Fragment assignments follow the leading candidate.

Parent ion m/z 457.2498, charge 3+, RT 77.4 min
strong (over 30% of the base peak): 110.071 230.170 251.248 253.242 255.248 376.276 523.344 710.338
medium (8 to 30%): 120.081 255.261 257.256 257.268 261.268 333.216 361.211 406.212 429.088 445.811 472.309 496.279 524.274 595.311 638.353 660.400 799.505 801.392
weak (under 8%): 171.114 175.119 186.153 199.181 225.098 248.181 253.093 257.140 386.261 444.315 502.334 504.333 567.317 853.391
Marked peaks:
mz,ion
376.276,y1
523.344,y2
660.400,y3
361.211,b1
524.274,b2
595.311,b3
710.338,b4
333.216,a1
496.279,a2
567.317,a3
225.098,int DH-CO
253.093,int DH
110.071,immonium H
120.081,immonium F
230.170,cleaved tag
Leading candidate: (+229.16)-MYADHFK(+229.16)
Reliability: 99%
PTMs: a TMT 6/10/11-plex tag on the N-terminus and a TMT 6/10/11-plex tag on K7; Calculated monoisotopic mass: 1368.7266 Da; Error: +0.7 ppm; Share of listed intensity explained: 54%; Bond coverage: 6 of 6; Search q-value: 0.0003; Stretches of unproven order: none

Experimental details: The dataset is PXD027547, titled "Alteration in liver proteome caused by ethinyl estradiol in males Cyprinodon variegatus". The sample was sourced from Cyprinodon variegatus. Conditions of this sample: run type: fraction series; material: liver; sex: male; TMT mix: 5 ethinyl estradiol 100 ng/L pools and 5 solvent control (DMSO) pools; time: 7 days exposure. Proteins were proteolysed with trypsin. The instrument in this experiment was LTQ Orbitrap Elite.